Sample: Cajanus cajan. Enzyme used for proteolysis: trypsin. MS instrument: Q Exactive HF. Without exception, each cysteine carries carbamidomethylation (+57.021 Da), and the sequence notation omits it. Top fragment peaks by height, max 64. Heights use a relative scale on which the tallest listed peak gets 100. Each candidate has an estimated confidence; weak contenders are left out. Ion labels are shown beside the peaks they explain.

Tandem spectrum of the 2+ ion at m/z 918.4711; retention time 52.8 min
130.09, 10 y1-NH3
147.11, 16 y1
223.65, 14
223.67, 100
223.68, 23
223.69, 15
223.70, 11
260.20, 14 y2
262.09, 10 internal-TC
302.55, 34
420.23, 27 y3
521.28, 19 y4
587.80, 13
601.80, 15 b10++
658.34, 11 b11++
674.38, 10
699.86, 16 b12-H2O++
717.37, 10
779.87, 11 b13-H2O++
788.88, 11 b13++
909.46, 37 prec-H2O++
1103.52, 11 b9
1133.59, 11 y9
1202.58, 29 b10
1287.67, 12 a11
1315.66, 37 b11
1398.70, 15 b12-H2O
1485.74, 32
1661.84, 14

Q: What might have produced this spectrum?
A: MTLKNDRDEVLTCIK
Match confidence: almost certain

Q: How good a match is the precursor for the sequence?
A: The calculated m/z comes out at 918.4713, for an error of -0.2 ppm.

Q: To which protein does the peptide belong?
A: Phosphatidylglycerol/phosphatidylinositol transfer protein (KK1_038969, A0A151RAP7), residues 129 to 143.

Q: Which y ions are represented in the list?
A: y1, y2, y3, y4 and y9.

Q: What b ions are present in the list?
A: b9, b10, b11 and b13.